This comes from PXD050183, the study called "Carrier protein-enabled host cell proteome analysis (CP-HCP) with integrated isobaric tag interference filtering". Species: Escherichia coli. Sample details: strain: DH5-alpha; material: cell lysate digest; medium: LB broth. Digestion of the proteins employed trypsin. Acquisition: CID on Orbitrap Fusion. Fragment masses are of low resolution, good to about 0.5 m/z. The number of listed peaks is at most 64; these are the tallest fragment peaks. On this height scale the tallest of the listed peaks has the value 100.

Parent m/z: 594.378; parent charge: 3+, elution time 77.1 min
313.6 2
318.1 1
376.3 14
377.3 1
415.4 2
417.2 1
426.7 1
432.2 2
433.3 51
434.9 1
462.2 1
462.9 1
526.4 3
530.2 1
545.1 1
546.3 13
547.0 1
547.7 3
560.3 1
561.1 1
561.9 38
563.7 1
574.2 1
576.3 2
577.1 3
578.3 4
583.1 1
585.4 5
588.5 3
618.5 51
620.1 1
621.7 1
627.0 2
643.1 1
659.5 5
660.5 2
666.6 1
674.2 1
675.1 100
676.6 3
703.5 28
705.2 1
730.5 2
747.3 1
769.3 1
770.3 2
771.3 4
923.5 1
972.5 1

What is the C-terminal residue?
Lysine, written K.

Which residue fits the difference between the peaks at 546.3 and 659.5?
Taking the difference yields 113.2, in agreement with leucine or isoleucine (L/I), residue mass 113.1.

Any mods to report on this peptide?
Yes. Modification entry: a TMT 6/10/11-plex tag on the N-terminus and a TMT 6/10/11-plex tag on K14.

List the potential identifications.
[TMT6plex]-AAVNGPIAQALIGK[TMT6plex] (secure)

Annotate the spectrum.
  376.3 y1+
  377.3 y1+ isotope
  433.3 y2+
  526.4 b9++
  546.3 y3+
  561.9 b10++
  585.4 b4+
  588.5 parent-H2O+++
  618.5 b11++
  659.5 y4+
  660.5 y4+ isotope
  675.1 b12++
  703.5 b13++
  730.5 y5+

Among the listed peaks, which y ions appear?
y1, y2, y3, y4 and y5.

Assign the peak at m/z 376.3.
m/z 376.3 is assigned as y1+, that is, the last residue (K), charge 1+.